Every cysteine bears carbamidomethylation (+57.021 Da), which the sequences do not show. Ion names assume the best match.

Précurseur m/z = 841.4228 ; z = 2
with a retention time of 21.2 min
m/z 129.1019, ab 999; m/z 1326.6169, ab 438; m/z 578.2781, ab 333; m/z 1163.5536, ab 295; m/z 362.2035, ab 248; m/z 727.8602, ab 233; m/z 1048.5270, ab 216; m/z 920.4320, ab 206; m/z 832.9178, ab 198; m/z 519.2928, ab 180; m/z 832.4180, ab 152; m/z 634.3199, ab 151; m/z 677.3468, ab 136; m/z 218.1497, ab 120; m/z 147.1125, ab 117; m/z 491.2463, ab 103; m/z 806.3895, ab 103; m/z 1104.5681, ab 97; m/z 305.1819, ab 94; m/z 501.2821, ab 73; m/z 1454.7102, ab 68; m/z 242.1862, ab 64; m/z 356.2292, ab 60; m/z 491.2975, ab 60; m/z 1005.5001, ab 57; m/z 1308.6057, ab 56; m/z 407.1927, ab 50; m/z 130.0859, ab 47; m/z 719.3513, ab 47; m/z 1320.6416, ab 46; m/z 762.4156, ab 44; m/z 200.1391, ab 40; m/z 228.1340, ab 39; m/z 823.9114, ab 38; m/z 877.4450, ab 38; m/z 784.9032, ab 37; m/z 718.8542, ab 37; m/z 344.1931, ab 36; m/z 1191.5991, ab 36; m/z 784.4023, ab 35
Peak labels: {"147.1125": "y1 +K", "218.1497": "y2 +A", "305.1819": "y3 +S", "362.2035": "y4 +G", "491.2463": "y5 +E", "578.2781": "y6 +S", "677.3468": "y7 +V", "806.3895": "y8 +E", "920.4320": "y9 +N", "1048.5270": "y10 +K", "1163.5536": "y11 +D", "1326.6169": "y12 +Y", "1454.7102": "y13 +K", "727.8602": "y13^2+", "784.4023": "y14^2+ +I", "228.1340": "b3 +GGI", "356.2292": "b4 +K", "519.2928": "b5 +Y", "634.3199": "b6 +D", "762.4156": "b7 +K", "1005.5001": "b9 +NE", "1104.5681": "b10 +V", "1191.5991": "b11 +S", "1320.6416": "b12 +E", "129.1019": "y1-H2O", "130.0859": "y1-NH3", "344.1931": "y4-H2O", "1308.6057": "y12-H2O", "718.8542": "y13-H2O^2+", "719.3513": "y13-NH3^2+", "501.2821": "b5-H2O", "200.1391": "a3", "491.2975": "a5", "832.4180": "prec-H2O^2+", "832.9178": "prec-NH3^2+", "242.1862": "int(IK)", "407.1927": "int(KYD)", "784.9032": "y14^2+ M+1"}
First choice: GGIKYDKNEVSEGSAK (99%)
Formula: C71H116N20O27
Error: -0.5 ppm
Bonds covered: 14 of 15
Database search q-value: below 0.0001
Protein match: PorT family protein (CUC04_04365, A0A2G9IFZ3)
Position in protein: 157-172
Precursor neutral mass: 1680.831 Da
Order not shown by the fragments: none

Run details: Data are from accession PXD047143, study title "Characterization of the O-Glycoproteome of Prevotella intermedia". The sample originates from Prevotella intermedia ATCC 25611 = DSM 20706. Recorded for this sample: strain: ATCC 25611. The sample was digested using trypsin. MS instrument: Orbitrap Fusion Lumos.